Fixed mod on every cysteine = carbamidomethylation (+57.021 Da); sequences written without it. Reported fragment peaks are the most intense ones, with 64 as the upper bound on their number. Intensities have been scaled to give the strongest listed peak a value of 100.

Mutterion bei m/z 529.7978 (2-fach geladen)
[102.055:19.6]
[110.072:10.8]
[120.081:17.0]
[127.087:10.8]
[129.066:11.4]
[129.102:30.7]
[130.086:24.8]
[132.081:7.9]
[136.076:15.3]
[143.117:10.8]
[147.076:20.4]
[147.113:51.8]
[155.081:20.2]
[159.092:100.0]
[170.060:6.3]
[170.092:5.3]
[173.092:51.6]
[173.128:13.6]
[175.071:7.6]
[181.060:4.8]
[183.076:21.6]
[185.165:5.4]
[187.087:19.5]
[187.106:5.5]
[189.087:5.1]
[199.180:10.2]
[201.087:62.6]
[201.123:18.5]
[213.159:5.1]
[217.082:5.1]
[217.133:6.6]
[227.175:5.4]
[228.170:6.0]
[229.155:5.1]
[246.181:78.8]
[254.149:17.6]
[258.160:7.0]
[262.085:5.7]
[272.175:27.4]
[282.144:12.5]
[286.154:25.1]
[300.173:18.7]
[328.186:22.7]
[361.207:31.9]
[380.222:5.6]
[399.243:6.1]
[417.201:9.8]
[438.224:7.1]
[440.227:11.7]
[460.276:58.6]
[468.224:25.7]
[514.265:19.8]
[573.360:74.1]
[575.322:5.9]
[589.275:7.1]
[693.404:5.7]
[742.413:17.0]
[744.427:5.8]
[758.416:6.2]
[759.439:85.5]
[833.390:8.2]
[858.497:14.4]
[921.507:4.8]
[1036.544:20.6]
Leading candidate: EAVWIVDVK
Confidence: 99%
Modified residues: none
Theoretical neutral mass: 1057.5808 Da
Bonds covered: 7 of 8
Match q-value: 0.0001
Source protein: Sterol carrier protein 2b (scp2b, Q5XJS3)
Protein positions: 66-74
Species: Danio rerio
Order not shown by the fragments: E1-A2
Peak annotations:
102.055  a1
129.102  y1-H2O
130.086  y1-NH3
147.113  y1
159.092  imm W
173.092  a2
183.076  b2-H2O
185.165  internal IV-CO
201.087  b2
213.159  internal IV
228.170  y2-H2O
229.155  y2-NH3
246.181  y2
258.160  internal VW-CO
282.144  b3-H2O
286.154  internal VW
328.186  internal IVD
361.207  y3
380.222  y6++
460.276  y4
468.224  b4-H2O
514.265  internal WIVD
573.360  y5
742.413  y6-NH3
759.439  y6

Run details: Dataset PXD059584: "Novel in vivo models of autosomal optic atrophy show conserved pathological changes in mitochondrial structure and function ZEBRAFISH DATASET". The biological source of the sample is Danio rerio. Sample conditions: material: larval heads. Proteolytic enzyme: trypsin. The peptides were measured on Q Exactive. These are deconvoluted peaks, so an ion of higher charge, the precursor included, can appear at its 1+ m/z.